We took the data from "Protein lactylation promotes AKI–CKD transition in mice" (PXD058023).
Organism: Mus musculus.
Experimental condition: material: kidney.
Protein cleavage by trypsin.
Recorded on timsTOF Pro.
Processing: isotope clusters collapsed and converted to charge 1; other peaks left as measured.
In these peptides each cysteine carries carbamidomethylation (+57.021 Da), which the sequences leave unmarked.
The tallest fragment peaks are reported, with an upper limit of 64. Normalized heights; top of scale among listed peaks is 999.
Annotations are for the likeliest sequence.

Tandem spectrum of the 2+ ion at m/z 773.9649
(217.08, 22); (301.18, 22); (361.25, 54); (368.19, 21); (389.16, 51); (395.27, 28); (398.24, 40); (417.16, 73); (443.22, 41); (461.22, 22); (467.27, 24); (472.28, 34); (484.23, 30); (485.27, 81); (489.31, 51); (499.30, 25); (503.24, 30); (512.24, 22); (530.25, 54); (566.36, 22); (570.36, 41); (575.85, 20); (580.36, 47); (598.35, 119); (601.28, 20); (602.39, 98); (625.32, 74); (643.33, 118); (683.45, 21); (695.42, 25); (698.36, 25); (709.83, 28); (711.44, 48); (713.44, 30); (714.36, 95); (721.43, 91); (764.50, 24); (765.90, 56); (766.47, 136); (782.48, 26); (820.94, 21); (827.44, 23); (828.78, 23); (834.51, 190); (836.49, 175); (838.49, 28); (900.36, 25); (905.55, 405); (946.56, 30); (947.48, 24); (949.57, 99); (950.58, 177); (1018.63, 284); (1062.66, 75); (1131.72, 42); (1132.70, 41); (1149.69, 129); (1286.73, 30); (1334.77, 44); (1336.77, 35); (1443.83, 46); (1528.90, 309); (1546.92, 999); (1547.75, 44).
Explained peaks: [(361.25, "y2 +K(+86.04)K"), (489.31, "y3 +Q"), (602.39, "y4 +L"), (836.49, "y6 +AY"), (949.57, "y7 +I"), (1062.66, "y8 +I"), (1149.69, "y9 +S"), (1334.77, "y11 +GQ"), (398.24, "b4"), (485.27, "b5 +S"), (598.35, "b6 +I"), (711.44, "b7 +I"), (782.48, "b8 +A"), (472.28, "y3-17"), (467.27, "b5-18"), (570.36, "a6"), (1546.92, "precursor")]
Candidate peptides:
- LVGQSIIAYLQK(+86.04)K [85%]
Mods: hydroxyisobutyrylation on K12
Chemical formula: C72H123N17O20
Precursor error: +1.4 ppm
Intensity explained: 41%
Protein's organism: Mus musculus
Order not fixed by the main ion series: L1-V2, G3-Q4, K12-K13